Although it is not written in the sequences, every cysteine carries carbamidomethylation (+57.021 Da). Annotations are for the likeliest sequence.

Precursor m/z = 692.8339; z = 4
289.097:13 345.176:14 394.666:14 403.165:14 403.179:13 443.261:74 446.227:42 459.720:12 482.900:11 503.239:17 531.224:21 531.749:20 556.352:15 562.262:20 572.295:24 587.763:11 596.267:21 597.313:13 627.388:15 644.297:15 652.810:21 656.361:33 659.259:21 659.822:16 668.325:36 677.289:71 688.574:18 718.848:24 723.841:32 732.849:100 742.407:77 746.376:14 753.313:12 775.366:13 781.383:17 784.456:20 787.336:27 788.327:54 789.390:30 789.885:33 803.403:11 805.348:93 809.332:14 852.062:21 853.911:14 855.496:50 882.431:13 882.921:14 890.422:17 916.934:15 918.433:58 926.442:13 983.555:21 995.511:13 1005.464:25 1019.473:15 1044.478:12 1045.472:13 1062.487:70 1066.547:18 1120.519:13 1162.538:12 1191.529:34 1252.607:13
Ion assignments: 562.262 y4, 677.289 y5, 805.348 y6, 403.179 y6(2+), 918.433 y7, 459.720 y7(2+), 1005.464 y8, 503.239 y8(2+), 345.176 b3, 446.227 b4, 656.361 b6, 784.456 b7, 668.325 b12(2+), 882.431 b16(2+), 787.336 y6-H2O, 788.327 y6-NH3, 394.666 y6-NH3(2+), 688.574 parent-NH3(4+), 746.376 int PIKYED
Proposed peptide: SKETPIKYEDGSVLESSLQDDHYK
Posterior probability: 0.90
Also possible: none
Modifications: none; Error: -4.5 ppm; Backbone bonds with an ion: 10 of 23; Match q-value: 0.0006; Neutral mass: 2767.306 Da; Residues the ladder does not order: S1-E3, P5-I6, Y8-S12, V13-S16, D21-K24

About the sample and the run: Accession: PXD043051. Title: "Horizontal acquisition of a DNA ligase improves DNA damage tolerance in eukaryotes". The biological source of the sample is Adineta vaga. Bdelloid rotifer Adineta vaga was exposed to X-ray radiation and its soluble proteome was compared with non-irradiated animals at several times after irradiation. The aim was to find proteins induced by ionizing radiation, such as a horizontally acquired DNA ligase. Experimental condition: material: whole animal soluble protein extract. The peptides come from proteins digested with trypsin. Source instrument: timsTOF Pro.